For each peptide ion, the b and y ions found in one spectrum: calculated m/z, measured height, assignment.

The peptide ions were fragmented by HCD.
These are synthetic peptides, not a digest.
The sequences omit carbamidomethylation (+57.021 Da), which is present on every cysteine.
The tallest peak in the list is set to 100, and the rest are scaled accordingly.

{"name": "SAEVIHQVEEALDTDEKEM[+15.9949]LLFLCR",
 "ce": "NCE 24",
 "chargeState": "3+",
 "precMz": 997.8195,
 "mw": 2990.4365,
 "mzs": [159.08, 175.12, 288.12, 335.15, 387.19, 448.23, 500.27, 595.30, 613.33, 637.33, 677.85, 708.39, 735.36, 765.39, 785.88, 821.47, 843.40, 864.46, 899.94, 935.46, 947.96, 968.51, 993.50, 999.98, 1012.48, 1064.50, 1085.99, 1097.55, 1114.03, 1122.54, 1142.54, 1178.06, 1193.58, 1199.08, 1246.59, 1272.61, 1303.14, 1306.66, 1421.69, 1637.77, 1766.81],
 "intensities": [4, 8, 22, 7, 45, 21, 17, 34, 17, 27, 27, 18, 7, 18, 38, 5, 16, 17, 7, 15, 5, 6, 21, 8, 8, 22, 14, 22, 32, 12, 18, 36, 16, 8, 100, 17, 35, 7, 15, 16, 7],
 "ion": ["b2", "y1", "b3", "y2", "b4", "y3", "b5", "y4", "y9++", "b6", "y10++", "y5", "y11++", "b7", "y12++", "y6", "y13++", "b8", "y14++", "y15++", "b17++", "y7", "b9", "y16++", "b18++", "y17++", "b19++", "y8", "y18++", "b10", "b20++", "y19++", "b11", "b21++", "y20++", "b22++", "y21++", "b12", "b13", "b15", "b16"]}

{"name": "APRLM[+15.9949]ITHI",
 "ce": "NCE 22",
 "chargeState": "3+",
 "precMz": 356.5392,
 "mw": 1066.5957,
 "mzs": [132.10, 169.10, 269.16, 293.16, 370.21, 372.21, 438.28, 450.26, 468.76, 483.29, 498.79, 585.32, 799.45],
 "intensities": [4, 1, 5, 2, 3, 1, 1, 14, 2, 3, 100, 1, 2],
 "ion": ["y1", "b2", "y2", "b5++", "y3", "y6++", "b4", "y7++", "b8++", "y4", "y8++", "b5", "b7"]}

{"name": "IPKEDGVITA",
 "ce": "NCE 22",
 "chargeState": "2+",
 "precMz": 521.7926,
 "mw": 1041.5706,
 "mzs": [191.10, 211.14, 304.19, 339.24, 370.20, 426.74, 465.25, 477.27, 583.31, 640.33, 739.40, 832.44, 852.48, 929.49, 953.53],
 "intensities": [88, 2, 12, 1, 3, 16, 21, 52, 2, 1, 36, 5, 100, 18, 3],
 "ion": ["y2", "b2", "y3", "b3", "b7++", "b8++", "y9++", "b9++", "b5", "b6", "b7", "y8", "b8", "y9", "b9"]}

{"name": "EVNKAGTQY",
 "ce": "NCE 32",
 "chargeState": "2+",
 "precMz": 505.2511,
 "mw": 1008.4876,
 "mzs": [182.08, 229.12, 310.14, 471.26, 539.25, 542.29, 599.31, 667.34, 700.36, 781.38, 828.42],
 "intensities": [100, 14, 6, 5, 8, 7, 8, 18, 9, 67, 6],
 "ion": ["y1", "b2", "y2", "b4", "y5", "b5", "b6", "y6", "b7", "y7", "b8"]}

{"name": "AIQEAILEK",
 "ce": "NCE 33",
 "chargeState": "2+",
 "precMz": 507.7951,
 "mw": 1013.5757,
 "mzs": [147.11, 185.13, 251.67, 276.16, 287.18, 313.19, 389.24, 415.73, 442.23, 472.28, 502.32, 513.27, 573.36, 626.35, 702.40, 830.46, 943.55],
 "intensities": [35, 58, 1, 43, 1, 14, 100, 6, 32, 2, 28, 4, 43, 1, 47, 66, 1],
 "ion": ["y1", "b2", "y4++", "y2", "y5++", "b3", "y3", "y7++", "b4", "y8++", "y4", "b5", "y5", "b6", "y6", "y7", "y8"]}

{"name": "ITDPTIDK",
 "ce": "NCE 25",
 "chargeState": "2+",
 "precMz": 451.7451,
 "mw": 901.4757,
 "mzs": [147.11, 215.14, 262.14, 287.17, 330.17, 344.68, 375.22, 395.20, 427.22, 476.27, 528.27, 573.32, 688.35, 789.40],
 "intensities": [2, 37, 5, 3, 6, 1, 4, 1, 5, 3, 1, 89, 94, 100],
 "ion": ["y1", "b2", "y2", "y5++", "b3", "y6++", "y3", "y7++", "b4", "y4", "b5", "y5", "y6", "y7"]}

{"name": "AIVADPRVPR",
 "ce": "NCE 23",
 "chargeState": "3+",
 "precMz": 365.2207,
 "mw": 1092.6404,
 "mzs": [175.12, 185.13, 264.17, 272.17, 284.20, 312.70, 355.23, 370.21, 371.24, 405.73, 455.27, 470.26, 511.81],
 "intensities": [1, 8, 1, 1, 3, 100, 1, 1, 1, 5, 65, 2, 3],
 "ion": ["y1", "b2", "y4++", "y2", "b3", "y5++", "b4", "y6++", "y3", "y7++", "y8++", "b5", "y9++"]}

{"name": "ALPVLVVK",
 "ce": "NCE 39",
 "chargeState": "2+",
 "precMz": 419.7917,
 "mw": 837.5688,
 "mzs": [147.11, 185.13, 246.18, 327.73, 345.25, 458.33, 557.40, 654.45],
 "intensities": [73, 33, 100, 36, 46, 79, 51, 37],
 "ion": ["y1", "b2", "y2", "y6++", "y3", "y4", "y5", "y6"]}

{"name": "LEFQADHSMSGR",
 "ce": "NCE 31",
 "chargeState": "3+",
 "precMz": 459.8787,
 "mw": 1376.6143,
 "mzs": [175.12, 232.14, 243.13, 319.17, 337.66, 390.20, 395.17, 430.69, 450.21, 494.72, 537.24, 568.25, 632.77, 674.30, 789.33, 860.37, 988.43],
 "intensities": [6, 5, 48, 14, 24, 1, 12, 36, 20, 24, 64, 100, 32, 60, 35, 77, 10],
 "ion": ["y1", "y2", "b2", "y3", "y6++", "b3", "y7++", "y8++", "y4", "y9++", "y5", "y10++", "y11++", "y6", "y7", "y8", "y9"]}

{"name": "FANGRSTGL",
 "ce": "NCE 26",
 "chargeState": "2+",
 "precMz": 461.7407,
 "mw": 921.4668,
 "mzs": [132.10, 219.11, 352.69, 590.33, 704.37, 734.36, 775.41],
 "intensities": [13, 38, 8, 19, 100, 10, 38],
 "ion": ["y1", "b2", "y7++", "y6", "y7", "b7", "y8"]}

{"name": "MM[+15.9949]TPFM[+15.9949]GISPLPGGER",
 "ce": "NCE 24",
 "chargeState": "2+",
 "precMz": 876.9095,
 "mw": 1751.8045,
 "mzs": [175.12, 279.08, 304.16, 361.18, 380.13, 418.20, 477.18, 515.26, 565.29, 624.25, 628.34, 638.82, 687.35, 725.39, 737.87, 771.29, 811.39, 812.43, 828.31, 925.51, 941.39, 982.53, 1028.42, 1125.48, 1129.57, 1238.56, 1276.64, 1335.61, 1373.69, 1392.64, 1449.66, 1474.74, 1578.70],
 "intensities": [6, 50, 2, 3, 45, 5, 1, 100, 2, 4, 2, 2, 81, 50, 54, 7, 2, 80, 3, 7, 20, 34, 10, 1, 13, 21, 4, 1, 54, 1, 1, 12, 1],
 "ion": ["y1", "b2", "y2", "y3", "b3", "y4", "b4", "y5", "y11++", "b5", "y6", "y12++", "y13++", "y7", "y14++", "b6", "y15++", "y8", "b7", "y9", "b8", "y10", "b9", "b10", "y11", "b11", "y12", "b12", "y13", "b13", "b14", "y14", "b15"]}